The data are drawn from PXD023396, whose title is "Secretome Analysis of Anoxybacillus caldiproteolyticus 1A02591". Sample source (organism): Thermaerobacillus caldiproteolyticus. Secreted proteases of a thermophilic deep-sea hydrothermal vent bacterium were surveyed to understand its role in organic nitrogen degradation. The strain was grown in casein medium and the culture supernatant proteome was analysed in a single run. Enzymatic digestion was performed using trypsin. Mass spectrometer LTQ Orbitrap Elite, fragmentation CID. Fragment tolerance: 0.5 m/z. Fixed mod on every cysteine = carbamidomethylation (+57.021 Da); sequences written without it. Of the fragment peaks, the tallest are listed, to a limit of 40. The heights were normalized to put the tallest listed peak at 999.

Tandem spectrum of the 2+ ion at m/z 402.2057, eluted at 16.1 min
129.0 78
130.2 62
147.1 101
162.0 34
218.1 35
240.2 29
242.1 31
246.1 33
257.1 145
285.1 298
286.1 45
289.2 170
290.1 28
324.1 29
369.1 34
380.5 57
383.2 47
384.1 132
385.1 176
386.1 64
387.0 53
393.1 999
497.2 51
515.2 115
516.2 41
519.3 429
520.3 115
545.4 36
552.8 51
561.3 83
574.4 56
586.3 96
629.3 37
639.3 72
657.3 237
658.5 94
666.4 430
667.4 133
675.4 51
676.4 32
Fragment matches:
m/z 147.1: y1
m/z 218.1: y2
m/z 289.2: y3
m/z 519.3: y5
m/z 666.4: y6
m/z 285.1: b2
m/z 515.2: b4
m/z 586.3: b5
m/z 657.3: b6
m/z 129.0: y1-H2O
m/z 497.2: b4-H2O
m/z 639.3: b6-H2O
m/z 257.1: a2
m/z 629.3: a6
m/z 393.1: precursor-H2O++
m/z 516.2: b4 M+1
m/z 520.3: y5 M+1
m/z 658.5: b6 M+1
m/z 667.4: y6 M+1
Candidate: HFTEAAK
Certainty: 0.99
PTMs: none; Elemental formula: C36H54N10O11; Calculated monoisotopic mass: 802.3974 Da; Error: -0.6 ppm; Intensity explained: 76%; Backbone bonds with an ion: 5 of 6; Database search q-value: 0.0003; Protein match: superoxide dismutase (HNR31_000047, A0A7W0BX79); Organism: Thermaerobacillus caldiproteolyticus; Residues the ladder does not order: T3-E4